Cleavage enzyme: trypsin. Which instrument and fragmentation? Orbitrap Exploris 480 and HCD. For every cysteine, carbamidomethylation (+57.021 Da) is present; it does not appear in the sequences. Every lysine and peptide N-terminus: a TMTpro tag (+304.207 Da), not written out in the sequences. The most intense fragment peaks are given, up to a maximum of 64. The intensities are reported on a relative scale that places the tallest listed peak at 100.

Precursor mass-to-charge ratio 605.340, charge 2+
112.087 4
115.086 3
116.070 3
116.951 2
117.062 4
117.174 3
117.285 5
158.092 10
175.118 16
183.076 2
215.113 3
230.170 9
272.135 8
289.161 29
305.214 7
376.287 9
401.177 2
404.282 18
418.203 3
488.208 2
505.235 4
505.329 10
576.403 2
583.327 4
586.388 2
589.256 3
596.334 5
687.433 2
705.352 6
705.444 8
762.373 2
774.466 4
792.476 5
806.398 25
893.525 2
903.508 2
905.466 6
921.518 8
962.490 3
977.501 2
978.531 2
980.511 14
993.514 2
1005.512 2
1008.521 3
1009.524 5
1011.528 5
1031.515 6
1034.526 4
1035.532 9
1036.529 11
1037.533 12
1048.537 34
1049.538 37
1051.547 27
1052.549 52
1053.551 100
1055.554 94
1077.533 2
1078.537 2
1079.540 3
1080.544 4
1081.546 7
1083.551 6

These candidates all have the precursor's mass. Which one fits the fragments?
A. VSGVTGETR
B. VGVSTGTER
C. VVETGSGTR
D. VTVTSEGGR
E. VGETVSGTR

VTVTSEGGR, labeled D.

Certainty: confident
Peak assignments: 289.161 is y3, 806.398 is y8, 404.282 is b1, 175.118 is y1, 158.092 is y1-NH3, 505.329 is b2, 376.287 is a1, 272.135 is y3-NH3, 705.444 is b4, 921.518 is b6, 305.214 is tag ion, 705.352 is y7, 596.334 is parent-H2O++, 792.476 is b5, 112.087 is immonium R-NH3, 505.235 is y5, 774.466 is b5-H2O, 215.113 is y2-NH3, 589.256 is y6-NH3, 418.203 is y4, 401.177 is y4-NH3, 903.508 is b6-H2O, 488.208 is y5-NH3, 687.433 is b4-H2O, 978.531 is b7, 586.388 is b3-H2O, 576.403 is a3, 893.525 is a6